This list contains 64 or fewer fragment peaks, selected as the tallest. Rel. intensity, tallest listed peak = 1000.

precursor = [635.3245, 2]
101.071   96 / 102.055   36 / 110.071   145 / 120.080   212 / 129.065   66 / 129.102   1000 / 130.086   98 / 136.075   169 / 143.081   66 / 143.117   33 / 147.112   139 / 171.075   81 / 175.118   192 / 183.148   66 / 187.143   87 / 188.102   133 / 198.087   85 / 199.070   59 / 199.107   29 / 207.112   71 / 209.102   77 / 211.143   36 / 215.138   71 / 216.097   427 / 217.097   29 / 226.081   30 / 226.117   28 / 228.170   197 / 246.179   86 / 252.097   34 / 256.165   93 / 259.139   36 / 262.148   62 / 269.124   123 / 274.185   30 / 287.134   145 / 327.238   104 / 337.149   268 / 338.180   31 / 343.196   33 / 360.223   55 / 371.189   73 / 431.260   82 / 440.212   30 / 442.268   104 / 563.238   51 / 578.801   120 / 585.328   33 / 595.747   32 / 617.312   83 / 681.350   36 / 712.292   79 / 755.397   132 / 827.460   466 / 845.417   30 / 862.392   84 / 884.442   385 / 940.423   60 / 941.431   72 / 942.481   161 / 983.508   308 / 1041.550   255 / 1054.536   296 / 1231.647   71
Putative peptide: NTAVEN(-nh3)GGIGQVK (fair)
Annotated peaks:
- 147.11: y1
- 246.18: y2
- 431.26: y4
- 755.40: y8
- 884.44: y9
- 983.51: y10
- 1054.54: y11
- 216.10: b2
- 287.13: b3
- 129.10: y1-H2O
- 130.09: y1-NH3
- 228.17: y2-H2O
- 198.09: b2-H2O
- 199.07: b2-NH3
- 269.12: b3-H2O
- 188.10: a2
- 259.14: a3
- 101.07: imm. Q
- 102.06: imm. E

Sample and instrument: The sample was obtained from Vibrio cholerae O1 biovar El Tor str. N16961. The sample: material: cell lysate immunoprecipitate; genotype: wild type with SPA-tagged vcdP over-expression plasmid; treatment: anti-FLAG pull-down; medium: LB; time: mid-log phase. Protein digestion was performed with trypsin. Instrument: Q Exactive Plus, HCD.